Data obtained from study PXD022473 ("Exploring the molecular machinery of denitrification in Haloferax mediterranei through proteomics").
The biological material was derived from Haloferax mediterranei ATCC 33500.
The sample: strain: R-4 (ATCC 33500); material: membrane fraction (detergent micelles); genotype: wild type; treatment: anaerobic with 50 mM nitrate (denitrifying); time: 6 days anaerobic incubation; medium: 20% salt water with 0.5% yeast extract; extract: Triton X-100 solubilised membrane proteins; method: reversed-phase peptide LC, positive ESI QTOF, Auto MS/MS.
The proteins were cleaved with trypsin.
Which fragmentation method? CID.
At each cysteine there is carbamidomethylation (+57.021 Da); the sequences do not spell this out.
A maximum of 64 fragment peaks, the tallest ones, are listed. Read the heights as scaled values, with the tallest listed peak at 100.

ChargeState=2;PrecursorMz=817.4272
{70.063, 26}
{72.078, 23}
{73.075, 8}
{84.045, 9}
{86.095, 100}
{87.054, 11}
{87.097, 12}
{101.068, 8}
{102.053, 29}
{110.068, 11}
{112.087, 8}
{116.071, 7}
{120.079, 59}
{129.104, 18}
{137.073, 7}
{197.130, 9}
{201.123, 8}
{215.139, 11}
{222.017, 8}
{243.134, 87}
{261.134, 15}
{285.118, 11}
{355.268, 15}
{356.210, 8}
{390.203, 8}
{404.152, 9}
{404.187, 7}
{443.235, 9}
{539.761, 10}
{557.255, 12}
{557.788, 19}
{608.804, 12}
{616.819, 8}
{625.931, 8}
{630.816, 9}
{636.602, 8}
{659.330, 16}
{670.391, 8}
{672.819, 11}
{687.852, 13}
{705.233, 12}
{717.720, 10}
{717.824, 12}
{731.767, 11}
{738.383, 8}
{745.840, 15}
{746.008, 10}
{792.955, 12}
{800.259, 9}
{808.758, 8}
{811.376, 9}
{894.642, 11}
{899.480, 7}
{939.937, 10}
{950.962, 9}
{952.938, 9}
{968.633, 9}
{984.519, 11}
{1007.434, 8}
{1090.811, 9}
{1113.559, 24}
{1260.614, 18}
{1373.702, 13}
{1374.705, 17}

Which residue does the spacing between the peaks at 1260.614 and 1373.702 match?
The spacing comes out at 113.088. That corresponds to leucine or isoleucine (L/I), residue mass 113.084.

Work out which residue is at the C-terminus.
Leucine or isoleucine [L/I].

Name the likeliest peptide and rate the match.
KLLWENAEEFLEL, probability 99%

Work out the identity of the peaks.
355.268 → b3+
670.391 → b5+
984.519 → b8+
1113.559 → b9+
1260.614 → b10+
630.816 → b10++
1373.702 → b11+
243.134 → y2-H2O+
390.203 → internal EFL
84.045 → immonium E-H2O
86.095 → immonium L/I
87.054 → immonium N
120.079 → immonium F
87.097 → immonium L/I 13C
1374.705 → b11+ 13C

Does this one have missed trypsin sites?
The count is 1, after K1.